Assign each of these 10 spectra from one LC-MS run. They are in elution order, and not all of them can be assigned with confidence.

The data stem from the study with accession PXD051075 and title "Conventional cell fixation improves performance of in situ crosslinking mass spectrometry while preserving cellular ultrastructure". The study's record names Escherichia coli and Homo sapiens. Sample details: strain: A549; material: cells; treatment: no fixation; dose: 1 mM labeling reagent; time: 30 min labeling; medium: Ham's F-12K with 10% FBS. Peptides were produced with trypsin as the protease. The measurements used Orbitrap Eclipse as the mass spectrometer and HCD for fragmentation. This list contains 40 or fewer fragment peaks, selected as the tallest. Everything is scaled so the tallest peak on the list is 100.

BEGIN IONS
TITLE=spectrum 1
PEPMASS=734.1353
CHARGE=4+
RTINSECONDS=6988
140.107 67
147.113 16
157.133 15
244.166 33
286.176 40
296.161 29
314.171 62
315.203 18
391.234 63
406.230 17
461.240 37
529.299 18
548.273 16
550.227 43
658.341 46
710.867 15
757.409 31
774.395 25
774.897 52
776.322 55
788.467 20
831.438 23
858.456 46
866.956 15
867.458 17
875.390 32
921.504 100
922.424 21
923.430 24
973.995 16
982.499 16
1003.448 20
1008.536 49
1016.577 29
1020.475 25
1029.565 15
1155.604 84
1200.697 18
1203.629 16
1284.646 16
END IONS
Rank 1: K[+56.0262]NHEEEVKGLQAQIASSGLTVEVDAPK
Probability correct: 0.25
Next best: [+56.0262]-KNHEEEVKGLQAQIASSGLTVEVDAPK (prob. 0.10)
The fragments leave the site open.
Assignments, assuming the first: 147.11 -> y(1); 157.13 -> a(1); 244.17 -> y(2); 315.20 -> y(3); 529.30 -> y(5); 658.34 -> y(6); 757.41 -> y(7); 774.40 -> b(13)++; 858.46 -> y(8); 922.42 -> b(7); 923.43 -> b(7) isotope

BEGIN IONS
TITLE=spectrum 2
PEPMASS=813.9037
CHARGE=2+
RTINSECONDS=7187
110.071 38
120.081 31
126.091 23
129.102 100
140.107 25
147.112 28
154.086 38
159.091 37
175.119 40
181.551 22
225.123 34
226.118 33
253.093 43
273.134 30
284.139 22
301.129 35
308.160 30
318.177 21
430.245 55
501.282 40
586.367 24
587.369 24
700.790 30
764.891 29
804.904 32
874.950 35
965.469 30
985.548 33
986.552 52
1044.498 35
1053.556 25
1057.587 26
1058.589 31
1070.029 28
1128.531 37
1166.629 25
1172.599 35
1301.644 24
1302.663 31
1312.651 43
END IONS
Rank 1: [+27.9949]-PVTEKDLAEDAPWK
Probability correct: 0.85
Next best: n/a
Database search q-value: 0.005
Assignments: 129.10 -> y(1)-H2O; 147.11 -> y(1); 159.09 -> W immonium; 225.12 -> b(2); 308.16 -> b(3)-H2O; 430.25 -> y(3); 501.28 -> y(4); 804.90 -> p-H2O++; 1044.50 -> y(9); 1172.60 -> y(10); 1301.64 -> y(11)

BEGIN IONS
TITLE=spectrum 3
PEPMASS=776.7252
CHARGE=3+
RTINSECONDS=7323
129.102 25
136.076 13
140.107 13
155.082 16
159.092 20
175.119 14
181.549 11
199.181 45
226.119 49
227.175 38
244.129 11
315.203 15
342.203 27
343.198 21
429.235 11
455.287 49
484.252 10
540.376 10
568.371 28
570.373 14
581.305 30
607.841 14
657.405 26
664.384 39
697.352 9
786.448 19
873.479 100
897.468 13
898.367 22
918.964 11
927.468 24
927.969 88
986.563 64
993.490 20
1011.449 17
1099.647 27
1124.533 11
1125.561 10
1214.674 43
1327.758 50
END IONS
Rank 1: ATAVMPDGQFK[+56.0262]DISLSDYKGK via the M+1 peak
Probability correct: 0.40
Next best: n/a
Assignments: 129.10 -> y(1)-H2O; 136.08 -> Y immonium; 155.08 -> b(2)-H2O; 226.12 -> b(3)-H2O; 244.13 -> b(3); 315.20 -> y(3)-NH3; 343.20 -> b(4); 697.35 -> y(6); 897.47 -> y(8); 927.47 -> y(16)++; 927.97 -> y(16)++ isotope

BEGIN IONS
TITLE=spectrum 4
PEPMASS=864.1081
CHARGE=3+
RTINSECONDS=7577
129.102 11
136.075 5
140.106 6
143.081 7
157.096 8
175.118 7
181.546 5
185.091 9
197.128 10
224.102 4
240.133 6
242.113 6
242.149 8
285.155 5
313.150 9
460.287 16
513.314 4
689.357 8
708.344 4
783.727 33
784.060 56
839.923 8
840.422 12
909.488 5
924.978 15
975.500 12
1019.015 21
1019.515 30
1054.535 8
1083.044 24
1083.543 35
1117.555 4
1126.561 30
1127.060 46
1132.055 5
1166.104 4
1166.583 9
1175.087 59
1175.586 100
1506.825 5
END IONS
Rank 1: AAVPSGASTGIYEALELRDNDK[+56.0262]TR
Probability correct: 0.85
Next best: n/a
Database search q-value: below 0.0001
Assignments: 136.08 -> Y immonium; 143.08 -> b(2); 175.12 -> y(1); 224.10 -> int(PSG-H2O); 242.11 -> int(PSG); 242.15 -> b(3); 313.15 -> int(PSGA); 460.29 -> y(3); 689.36 -> y(5); 783.73 -> y(21)+++; 784.06 -> y(21)+++ isotope; 839.92 -> y(13)++; 840.42 -> y(13)++ isotope; 924.98 -> y(15)++; 975.50 -> y(16)++; 1019.02 -> y(17)++; 1019.52 -> y(17)++ isotope; 1054.54 -> y(18)++; 1083.04 -> y(19)++; 1083.54 -> y(19)++ isotope; 1117.56 -> y(20)-H2O++; 1126.56 -> y(20)++; 1127.06 -> y(20)++ isotope; 1166.58 -> y(21)-NH3++; 1175.09 -> y(21)++; 1175.59 -> y(21)++ isotope

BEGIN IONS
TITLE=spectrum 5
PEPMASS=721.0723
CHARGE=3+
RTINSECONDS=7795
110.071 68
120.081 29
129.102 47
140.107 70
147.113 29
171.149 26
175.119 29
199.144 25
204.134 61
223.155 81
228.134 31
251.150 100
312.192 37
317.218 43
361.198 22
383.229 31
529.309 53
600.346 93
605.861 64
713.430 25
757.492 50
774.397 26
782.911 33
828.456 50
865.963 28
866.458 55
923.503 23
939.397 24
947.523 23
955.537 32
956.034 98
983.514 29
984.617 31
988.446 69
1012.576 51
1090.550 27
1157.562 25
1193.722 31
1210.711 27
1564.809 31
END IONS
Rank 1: HLQLAIRNDEELNK[+57.0215]LLGK
Probability correct: 0.25
Next best: n/a
Assignments: 110.07 -> H immonium; 129.10 -> y(1)-H2O; 147.11 -> y(1); 204.13 -> y(2); 223.16 -> a(2); 251.15 -> b(2); 317.22 -> y(3); 361.20 -> b(3)-H2O; 866.46 -> b(14)++; 947.52 -> y(16)-NH3++; 956.03 -> y(16)++; 1012.58 -> y(17)++

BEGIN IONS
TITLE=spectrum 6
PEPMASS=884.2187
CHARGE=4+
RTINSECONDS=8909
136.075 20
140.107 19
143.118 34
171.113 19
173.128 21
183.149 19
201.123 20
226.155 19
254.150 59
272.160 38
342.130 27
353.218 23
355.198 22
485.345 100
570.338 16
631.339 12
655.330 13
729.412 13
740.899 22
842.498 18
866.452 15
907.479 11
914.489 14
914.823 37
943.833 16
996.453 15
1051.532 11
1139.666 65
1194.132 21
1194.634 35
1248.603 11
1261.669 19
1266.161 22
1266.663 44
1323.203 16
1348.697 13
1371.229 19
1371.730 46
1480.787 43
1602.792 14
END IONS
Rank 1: GITVTAYSPLGSPDRPWAK[+56.0262]PEDPSLLEDPKIK
Probability correct: 0.35
Next best: n/a
Assignments: 136.08 -> Y immonium; 143.12 -> a(2); 171.11 -> b(2); 173.13 -> int(TV-CO); 201.12 -> int(TV); 226.16 -> int(PK); 254.15 -> b(3)-H2O; 272.16 -> b(3); 342.13 -> int(PED); 353.22 -> b(4)-H2O; 355.20 -> int(SPLG); 485.35 -> y(4); 570.34 -> y(10)++; 655.33 -> int(PSLLED); 729.41 -> y(6); 740.90 -> y(13)++; 842.50 -> y(7); 914.49 -> y(24)+++; 914.82 -> y(24)+++ isotope; 1139.67 -> y(10); 1194.13 -> y(20)++; 1194.63 -> y(20)++ isotope; 1266.16 -> y(22)++; 1266.66 -> y(22)++ isotope; 1371.23 -> y(24)++; 1371.73 -> y(24)++ isotope; 1480.79 -> y(13)

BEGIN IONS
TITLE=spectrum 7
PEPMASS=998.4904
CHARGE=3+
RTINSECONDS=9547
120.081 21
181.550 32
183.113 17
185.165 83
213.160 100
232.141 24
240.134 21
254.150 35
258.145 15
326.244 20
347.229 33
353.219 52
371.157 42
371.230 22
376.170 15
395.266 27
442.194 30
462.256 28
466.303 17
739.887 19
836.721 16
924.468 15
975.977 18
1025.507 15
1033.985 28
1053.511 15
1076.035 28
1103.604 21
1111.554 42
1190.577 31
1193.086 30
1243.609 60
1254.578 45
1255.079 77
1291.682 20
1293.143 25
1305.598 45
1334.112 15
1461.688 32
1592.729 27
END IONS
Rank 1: GFGFVTYATVEEVDAAMNARPHK[+56.0262]VDGR
Probability correct: 0.35
Next best: n/a
Assignments: 120.08 -> F immonium; 232.14 -> y(2); 462.26 -> int(ARPH); 739.89 -> y(13)++; 975.98 -> y(17)++; 1025.51 -> y(18)++; 1076.04 -> y(19)++; 1111.55 -> y(20)++; 1193.09 -> y(21)++; 1243.61 -> y(22)++; 1293.14 -> y(23)++

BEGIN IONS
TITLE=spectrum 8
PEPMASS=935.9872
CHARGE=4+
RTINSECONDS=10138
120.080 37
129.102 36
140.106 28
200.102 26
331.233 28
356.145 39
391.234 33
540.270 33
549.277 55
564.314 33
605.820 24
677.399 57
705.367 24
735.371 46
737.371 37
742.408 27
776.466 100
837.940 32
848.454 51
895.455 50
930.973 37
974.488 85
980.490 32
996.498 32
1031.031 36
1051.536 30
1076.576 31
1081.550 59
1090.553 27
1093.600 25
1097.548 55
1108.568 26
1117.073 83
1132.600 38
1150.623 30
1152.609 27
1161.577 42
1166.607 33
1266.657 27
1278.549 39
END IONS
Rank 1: QSKPVTTPEEIAQVATISANGDK[+57.0215]EIGNIISDAMKK
Probability correct: 0.25
Next best: QSKPVTTPEEIAQVATISANGDKEIGNIISDAMK[+57.0215]K (prob. 0.05)
The fragments leave the site open.
Assignments, assuming the first: 129.10 -> y(1)-H2O; 200.10 -> int(AQ); 356.15 -> int(PEE); 540.27 -> b(10)-H2O++; 549.28 -> b(10)++; 605.82 -> b(11)++; 705.37 -> b(13)++; 742.41 -> b(7); 895.46 -> y(16)++; 930.97 -> y(17)++; 974.49 -> y(18)++; 1031.03 -> y(19)++; 1076.58 -> y(10); 1081.55 -> y(20)++; 1097.55 -> b(10); 1108.57 -> y(21)-NH3++; 1117.07 -> y(21)++; 1166.61 -> y(22)++

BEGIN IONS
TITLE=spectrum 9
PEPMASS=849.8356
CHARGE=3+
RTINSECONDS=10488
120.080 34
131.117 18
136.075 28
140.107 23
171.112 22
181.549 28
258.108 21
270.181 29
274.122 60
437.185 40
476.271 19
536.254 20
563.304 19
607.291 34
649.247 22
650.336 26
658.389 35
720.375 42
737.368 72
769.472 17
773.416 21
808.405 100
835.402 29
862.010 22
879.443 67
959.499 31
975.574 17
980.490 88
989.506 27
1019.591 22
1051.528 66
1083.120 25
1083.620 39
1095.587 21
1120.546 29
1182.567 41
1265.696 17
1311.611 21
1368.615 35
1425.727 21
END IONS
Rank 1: VAVLGASGGIGQPLSLLLKN[+0.9840]SPLVSR
Probability correct: 0.90
Next best: n/a
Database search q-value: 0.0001
Assignments: 171.11 -> b(2); 270.18 -> b(3); 658.39 -> y(6); 769.47 -> y(14)++; 773.42 -> y(7); 862.01 -> y(16)++; 975.57 -> y(19)++; 1083.12 -> y(22)++; 1083.62 -> y(22)++ isotope

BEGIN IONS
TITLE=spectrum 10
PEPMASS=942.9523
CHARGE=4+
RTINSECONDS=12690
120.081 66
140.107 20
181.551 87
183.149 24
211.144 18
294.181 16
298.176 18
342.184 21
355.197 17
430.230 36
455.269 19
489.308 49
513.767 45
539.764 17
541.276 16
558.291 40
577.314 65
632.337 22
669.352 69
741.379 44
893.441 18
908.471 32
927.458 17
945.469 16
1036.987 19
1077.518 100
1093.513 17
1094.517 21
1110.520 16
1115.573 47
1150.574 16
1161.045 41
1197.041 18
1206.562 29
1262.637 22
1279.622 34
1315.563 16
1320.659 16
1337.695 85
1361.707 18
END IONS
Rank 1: [+56.0262]-KIGYNPDTVAFVPISGWNGDNM[+15.9949]LEPSANMPWFK via the M+1 peak
Probability correct: 0.25
Next best: K[+56.0262]IGYNPDTVAFVPISGWNGDNM[+15.9949]LEPSANMPWFK via the M+1 peak (prob. 0.15)
The fragments leave the site open.
Assignments, assuming the first: 120.08 -> F immonium; 294.18 -> y(2); 298.18 -> int(PIS); 355.20 -> int(PISG); 513.77 -> b(9)-H2O++; 541.28 -> int(PISGW); 558.29 -> b(10)++; 577.31 -> y(4); 632.34 -> b(5); 893.44 -> y(7); 927.46 -> b(8)-H2O; 945.47 -> b(8); 1077.52 -> y(9); 1115.57 -> b(10); 1206.56 -> y(10); 1262.64 -> b(11); 1361.71 -> b(12)